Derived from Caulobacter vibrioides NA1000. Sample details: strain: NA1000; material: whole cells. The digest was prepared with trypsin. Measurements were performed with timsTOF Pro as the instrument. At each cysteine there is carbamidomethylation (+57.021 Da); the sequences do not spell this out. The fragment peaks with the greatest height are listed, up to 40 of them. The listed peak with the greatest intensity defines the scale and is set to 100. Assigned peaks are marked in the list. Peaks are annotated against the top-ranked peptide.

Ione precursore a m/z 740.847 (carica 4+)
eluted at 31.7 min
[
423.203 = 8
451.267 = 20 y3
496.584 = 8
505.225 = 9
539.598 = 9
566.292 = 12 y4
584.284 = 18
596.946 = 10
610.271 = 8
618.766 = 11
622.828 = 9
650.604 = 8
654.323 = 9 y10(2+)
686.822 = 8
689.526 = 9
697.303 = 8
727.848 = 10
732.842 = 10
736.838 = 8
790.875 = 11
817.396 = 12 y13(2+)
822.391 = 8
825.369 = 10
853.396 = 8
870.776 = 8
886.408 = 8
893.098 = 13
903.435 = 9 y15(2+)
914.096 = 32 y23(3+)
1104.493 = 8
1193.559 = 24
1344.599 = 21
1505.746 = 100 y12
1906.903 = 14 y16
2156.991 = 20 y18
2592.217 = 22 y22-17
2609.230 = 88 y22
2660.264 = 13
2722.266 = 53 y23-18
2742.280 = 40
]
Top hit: GYMTTIHSYTGDQPTLDTM[Oxidation]HKDLYR
Match probability: 0.90
PTMs: oxidation on M19
Formula: C128H194N34O43S2
Monoisotopic mass: 2959.3480 Da
Explained intensity: 55%
Cleavages seen: 10 of 24
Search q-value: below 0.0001
Precursor neutral mass: 2959.359 Da
Residues the ladder does not order: G1-Y2, T4-H7, S8-Y9, G11-D12, P14-T15, L16-K21, L23-R25